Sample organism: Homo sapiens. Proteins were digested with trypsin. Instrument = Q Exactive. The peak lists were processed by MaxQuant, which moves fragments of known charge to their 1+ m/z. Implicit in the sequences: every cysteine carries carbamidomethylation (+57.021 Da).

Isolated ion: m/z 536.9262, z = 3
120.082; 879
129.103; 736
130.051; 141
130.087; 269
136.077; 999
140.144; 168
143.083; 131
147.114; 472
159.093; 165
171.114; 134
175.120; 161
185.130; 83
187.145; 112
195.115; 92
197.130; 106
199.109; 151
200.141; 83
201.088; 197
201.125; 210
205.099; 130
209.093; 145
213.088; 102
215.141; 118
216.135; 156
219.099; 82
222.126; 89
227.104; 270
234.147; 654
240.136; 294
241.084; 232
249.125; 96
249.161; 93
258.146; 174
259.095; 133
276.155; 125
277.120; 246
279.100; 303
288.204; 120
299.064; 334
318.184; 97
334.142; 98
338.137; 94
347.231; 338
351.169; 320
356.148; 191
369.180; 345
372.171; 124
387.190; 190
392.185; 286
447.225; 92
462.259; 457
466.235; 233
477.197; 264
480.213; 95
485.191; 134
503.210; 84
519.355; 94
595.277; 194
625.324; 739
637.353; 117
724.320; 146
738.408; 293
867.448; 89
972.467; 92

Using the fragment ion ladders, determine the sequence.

The uncharged mass of the precursor at m/z 536.9262 (3+) is 1607.757 Da.

The y-ion series, read from the C-terminus, with a start of 19.018 (water plus a proton):
y1 147.114: +128.096 = K
y2 234.147: +87.033 = S
y3 347.231: +113.084 = L/I
y4 462.259: +115.028 = D
y5 625.324: +163.065 = Y
y6 738.408: +113.084 = L/I
y7 867.448: +129.040 = E
How far from the last y ion to MH+? 741.32 = an unassigned stretch

The b ladder begins at 1.007 (a proton) and is read from the N-terminus:
b2 258.146: +257.139 = tentatively E + K, or R + T, order unknown
b3 387.190: +129.044 = E

Given the precursor mass, the b ion at 387.190 and the y ion at 867.448 break bonds that are 355.13 apart: an unassigned stretch

From these steps alone: [257.139]E[355.13]ELYDLSK. L stands for leucine or isoleucine, which have the same mass.

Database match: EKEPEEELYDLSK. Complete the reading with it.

EK accounts for the 257.139 gap (calc. 257.138).
PEE accounts for the 355.13 gap (calc. 355.138).
The peptide's calculated mass is 1607.757 Da.

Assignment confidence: near certain, 99%
Ion assignments:
129.103 → y1-H2O
130.087 → y1-NH3
136.077 → Y immonium
147.114 → y1
199.109 → int EP-CO
201.125 → int LS
209.093 → int EP-H2O
216.135 → y2-H2O
227.104 → int EP
234.147 → y2
240.136 → b2-H2O
241.084 → int EE-H2O
258.146 → b2
259.095 → int EE
279.100 → int YD
338.137 → int EPE-H2O
347.231 → y3
356.148 → int EPE
369.180 → b3-H2O
387.190 → b3
392.185 → int LYD
462.259 → y4
466.235 → b4-H2O
485.191 → int EPEE
595.277 → b5-H2O
625.324 → y5
724.320 → b6-H2O
738.408 → y6
867.448 → y7